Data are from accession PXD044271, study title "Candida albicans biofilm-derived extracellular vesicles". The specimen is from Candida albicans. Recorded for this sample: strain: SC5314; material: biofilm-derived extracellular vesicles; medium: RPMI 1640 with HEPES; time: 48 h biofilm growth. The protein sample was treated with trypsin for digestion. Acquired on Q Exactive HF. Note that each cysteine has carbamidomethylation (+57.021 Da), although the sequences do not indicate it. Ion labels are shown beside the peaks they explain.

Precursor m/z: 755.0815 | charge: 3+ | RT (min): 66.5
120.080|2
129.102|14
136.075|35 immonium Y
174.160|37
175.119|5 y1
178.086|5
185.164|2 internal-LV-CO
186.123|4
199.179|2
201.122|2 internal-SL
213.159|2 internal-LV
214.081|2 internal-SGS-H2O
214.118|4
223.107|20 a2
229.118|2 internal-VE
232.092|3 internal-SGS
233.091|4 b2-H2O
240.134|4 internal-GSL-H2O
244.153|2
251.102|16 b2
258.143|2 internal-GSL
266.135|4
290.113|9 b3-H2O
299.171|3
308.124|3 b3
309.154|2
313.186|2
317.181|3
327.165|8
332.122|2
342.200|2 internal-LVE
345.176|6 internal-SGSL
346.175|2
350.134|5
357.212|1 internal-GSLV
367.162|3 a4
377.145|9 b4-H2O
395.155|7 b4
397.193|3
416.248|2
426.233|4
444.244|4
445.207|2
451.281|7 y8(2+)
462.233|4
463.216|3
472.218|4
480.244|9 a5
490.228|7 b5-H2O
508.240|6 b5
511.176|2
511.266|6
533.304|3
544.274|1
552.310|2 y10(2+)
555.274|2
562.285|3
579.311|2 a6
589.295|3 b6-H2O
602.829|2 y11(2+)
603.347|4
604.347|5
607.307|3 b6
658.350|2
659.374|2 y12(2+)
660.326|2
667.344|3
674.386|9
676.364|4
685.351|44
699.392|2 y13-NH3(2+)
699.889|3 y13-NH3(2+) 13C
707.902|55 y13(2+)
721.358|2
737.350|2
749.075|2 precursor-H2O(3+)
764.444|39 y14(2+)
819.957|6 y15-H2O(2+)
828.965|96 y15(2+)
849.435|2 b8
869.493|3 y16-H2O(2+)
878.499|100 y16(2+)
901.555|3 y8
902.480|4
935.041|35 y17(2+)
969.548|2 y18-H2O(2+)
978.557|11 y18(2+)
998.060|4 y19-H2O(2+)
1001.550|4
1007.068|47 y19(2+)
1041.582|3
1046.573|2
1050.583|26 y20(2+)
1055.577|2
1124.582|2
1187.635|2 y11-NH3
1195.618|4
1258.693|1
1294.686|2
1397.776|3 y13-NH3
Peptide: YSGSLVELPITSDRTLSVGLR
ID confidence: 0.99
Modified residues: none
Elemental formula: C99H167N27O33
Monoisotopic mass: 2262.2220 Da
Share of listed intensity explained: 72%
Source protein: Secreted aspartic protease 6 (SAP6, Q5AC08)
Residues: 256-276
Taxon: Candida albicans
Residues the ladder does not order: S12-D13, R14-L20
Looks chimeric with: NVVATTEDLFALSK (2+, m/z 754.40): b2 at 214.118 | b3 at 313.186 | y10 at 1124.582 | y11 at 1195.618 | y12 at 1294.686